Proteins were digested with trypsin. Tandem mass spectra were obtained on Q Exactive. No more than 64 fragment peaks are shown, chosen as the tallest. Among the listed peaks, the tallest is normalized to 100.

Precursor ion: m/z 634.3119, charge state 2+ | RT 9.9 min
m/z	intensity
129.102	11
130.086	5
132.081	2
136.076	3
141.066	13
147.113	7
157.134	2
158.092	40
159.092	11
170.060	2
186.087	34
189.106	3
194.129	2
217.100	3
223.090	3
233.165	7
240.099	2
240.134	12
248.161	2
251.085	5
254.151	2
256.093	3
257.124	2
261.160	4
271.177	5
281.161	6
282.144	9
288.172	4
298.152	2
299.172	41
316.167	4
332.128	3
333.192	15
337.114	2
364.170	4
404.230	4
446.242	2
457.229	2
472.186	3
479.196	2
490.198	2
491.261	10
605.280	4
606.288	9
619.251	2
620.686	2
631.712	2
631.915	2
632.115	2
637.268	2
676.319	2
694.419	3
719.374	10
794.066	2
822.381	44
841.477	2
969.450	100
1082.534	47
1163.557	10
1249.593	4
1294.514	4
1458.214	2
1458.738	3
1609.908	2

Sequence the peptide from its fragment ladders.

Charge 2+ and m/z 634.3119 put the neutral mass of the precursor at 1266.609 Da.

y ladder as read from the C-terminus, with water plus a proton (19.018) as the base:
y1 147.113: +128.095 = K
y2 333.192: +186.079 = W
y3 404.230: +71.038 = A
y4 491.261: +87.031 = S
y5 606.288: +115.027 = D
y6 719.374: +113.086 = L/I
y7 822.381: +103.007 = C
y8 969.450: +147.069 = F
y9 1082.534: +113.084 = L/I
From the last y ion to the whole peptide (MH+): 185.08 = a gap consistent with A + N, or G + Q

b series read N-terminus first; origin at a proton (1.007):
b2 186.087: +185.080 = a gap consistent with A + N, or G + Q
b3 299.172: +113.085 = L/I
b4 446.242: +147.070 = F

Reading, N- to C-terminus: {185.080}LFCLDSAWK (unresolved stretches are given as masses). Mass does not tell L from I, so L stands for either.

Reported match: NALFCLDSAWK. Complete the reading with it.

NA accounts for the 185.080 gap (calc. 185.080).
The whole peptide comes to 1266.607 Da, against 1266.609 measured.

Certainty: 99%
Fragment assignments: 129.102 = y1-H2O; 130.086 = y1-NH3; 147.113 = y1; 158.092 = a2; 159.092 = imm. W; 186.087 = b2; 189.106 = internal CL-CO; 217.100 = internal CL; 223.090 = internal FC-CO; 233.165 = internal LF-CO; 251.085 = internal FC; 261.160 = internal LF; 271.177 = a3; 281.161 = b3-H2O; 282.144 = b3-NH3; 299.172 = b3; 316.167 = y2-NH3; 332.128 = internal CLD; 333.192 = y2; 364.170 = internal LFC; 404.230 = y3; 446.242 = b4; 479.196 = internal FCLD; 491.261 = y4; 606.288 = y5; 719.374 = y6; 822.381 = y7; 969.450 = y8; 1082.534 = y9